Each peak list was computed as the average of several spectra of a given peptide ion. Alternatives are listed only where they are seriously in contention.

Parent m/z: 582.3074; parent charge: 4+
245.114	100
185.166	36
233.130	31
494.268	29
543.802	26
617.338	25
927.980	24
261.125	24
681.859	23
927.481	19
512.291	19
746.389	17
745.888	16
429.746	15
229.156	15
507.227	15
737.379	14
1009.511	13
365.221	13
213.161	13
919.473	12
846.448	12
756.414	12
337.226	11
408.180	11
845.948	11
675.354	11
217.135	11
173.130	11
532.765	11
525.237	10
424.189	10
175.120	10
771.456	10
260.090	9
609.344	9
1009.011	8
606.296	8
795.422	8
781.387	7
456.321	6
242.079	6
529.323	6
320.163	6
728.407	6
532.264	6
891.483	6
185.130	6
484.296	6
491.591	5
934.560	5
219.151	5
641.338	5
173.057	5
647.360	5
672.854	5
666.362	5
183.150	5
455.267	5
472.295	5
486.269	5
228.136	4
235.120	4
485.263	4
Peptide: LVPYYTVQEFVESLETPRR (0.99)
PTMs: none
Formula: C107H164N26O32
Ion assignments: 185.166 a2 | 494.268 y8++ | 543.802 y9++ | 617.338 y10++ | 927.980 y15++ isotope | 681.859 y11++ | 927.481 y15++ | 746.389 y12++ isotope | 745.888 y12++ | 429.746 y7++ | 1009.511 y16++ isotope | 213.161 b2 | 846.448 y14++ isotope | 845.948 y14++ | 525.237 int. PYYT | 424.189 int. PYY | 175.120 y1 | 771.456 y6 | 1009.011 y16++ | 795.422 y13++ | 529.323 y4 | 641.338 y5-NH3 | 672.854 y11-H2O++ | 455.267 b4-H2O | 485.263 y8-H2O++

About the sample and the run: Organism(s): Escherichia coli. For these spectra the fragmentation method was HCD.